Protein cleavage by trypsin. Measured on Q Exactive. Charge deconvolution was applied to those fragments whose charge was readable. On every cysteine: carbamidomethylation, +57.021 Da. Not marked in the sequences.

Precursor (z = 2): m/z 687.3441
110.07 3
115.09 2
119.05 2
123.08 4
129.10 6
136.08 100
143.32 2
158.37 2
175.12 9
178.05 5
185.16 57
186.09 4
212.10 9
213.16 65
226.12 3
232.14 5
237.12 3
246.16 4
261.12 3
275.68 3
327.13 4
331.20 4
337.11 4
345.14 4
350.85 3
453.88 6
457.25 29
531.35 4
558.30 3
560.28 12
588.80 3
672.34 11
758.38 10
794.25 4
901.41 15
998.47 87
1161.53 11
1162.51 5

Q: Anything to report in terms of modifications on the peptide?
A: No reportable modification.

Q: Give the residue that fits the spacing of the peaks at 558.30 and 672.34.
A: The residue matching the gap of 114.04 is asparagine (N), residue mass 114.04.

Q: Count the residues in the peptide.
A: The peptide is 12 residues long.

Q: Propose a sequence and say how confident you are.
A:
- VLYPNDNTPQGR (confidence 99%)

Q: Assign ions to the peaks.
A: {"y1": 175.12, "y2": 232.14, "y4": 457.25, "y5": 558.30, "y6": 672.34, "y8": 901.41, "y9": 998.47, "y10": 1161.53, "b2": 213.16, "a2": 185.16, "internal QG": 186.09, "internal PN": 212.10, "internal PQ": 226.12, "internal YP": 261.12, "internal PND": 327.13, "immonium Y": 136.08}

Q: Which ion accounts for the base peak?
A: The ion at m/z 136.08 is immonium Y, corresponding to the immonium ion of tyrosine.

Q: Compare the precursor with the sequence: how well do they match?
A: Calculated m/z 687.3440 implies an error of +0.1 ppm.

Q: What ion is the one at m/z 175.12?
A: m/z 175.12: y1, the last residue (R), charge 1+.

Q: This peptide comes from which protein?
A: Alpha-1,4 glucan phosphorylase (Synpcc7942_0244, Q31RP3), residues 292 to 303; it is shared, with other genes numbering 1.